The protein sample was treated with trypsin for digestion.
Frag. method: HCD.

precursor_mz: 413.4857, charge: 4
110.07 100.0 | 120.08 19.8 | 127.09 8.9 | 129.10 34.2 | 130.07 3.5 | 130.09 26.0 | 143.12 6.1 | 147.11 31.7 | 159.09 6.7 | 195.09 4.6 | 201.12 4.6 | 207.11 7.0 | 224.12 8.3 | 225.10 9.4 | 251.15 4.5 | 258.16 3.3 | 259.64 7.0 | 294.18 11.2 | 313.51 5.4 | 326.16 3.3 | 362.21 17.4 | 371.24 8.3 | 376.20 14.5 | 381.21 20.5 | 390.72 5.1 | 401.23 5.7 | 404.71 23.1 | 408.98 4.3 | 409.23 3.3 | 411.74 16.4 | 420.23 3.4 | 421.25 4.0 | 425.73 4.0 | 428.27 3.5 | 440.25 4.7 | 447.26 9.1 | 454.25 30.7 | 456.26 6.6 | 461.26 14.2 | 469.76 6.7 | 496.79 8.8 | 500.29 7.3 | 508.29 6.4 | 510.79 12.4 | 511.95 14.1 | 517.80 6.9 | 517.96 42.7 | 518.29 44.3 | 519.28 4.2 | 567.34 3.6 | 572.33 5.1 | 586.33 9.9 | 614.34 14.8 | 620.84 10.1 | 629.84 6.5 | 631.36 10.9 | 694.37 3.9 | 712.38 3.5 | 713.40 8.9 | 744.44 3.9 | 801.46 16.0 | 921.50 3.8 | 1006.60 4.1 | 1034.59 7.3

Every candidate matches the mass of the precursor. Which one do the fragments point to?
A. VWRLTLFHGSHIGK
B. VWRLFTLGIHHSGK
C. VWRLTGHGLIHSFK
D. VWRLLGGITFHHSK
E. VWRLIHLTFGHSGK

VWRLTGHGLIHSFK, labeled C. b and y ions with a match: 2 for A, 2 for B, 16 for C, 3 for D and 2 for E.

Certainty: very high, 99%
Labelled peaks:
147.11 y1 +K
294.18 y2 +F
381.21 y3 +S
259.64 y4^2+ +H
631.36 y5 +I
744.44 y6 +L
801.46 y7 +G
401.23 y7^2+
469.76 y8^2+ +H
313.51 y8^3+
517.96 y13^3+
713.40 b6
425.73 b7^2+ +H
454.25 b8^2+ +G
510.79 b9^2+ +L
567.34 b10^2+ +I
129.10 y1-18
130.09 y1-17
258.16 a2
408.98 p-18^4+
195.09 GH internal
225.10 HS internal
251.15 IH internal
371.24 RLT internal
421.25 HGLI internal
110.07 imm(H)
120.08 imm(F)
159.09 imm(W)
409.23 p-18^4+ iso1
518.29 y13^3+ iso1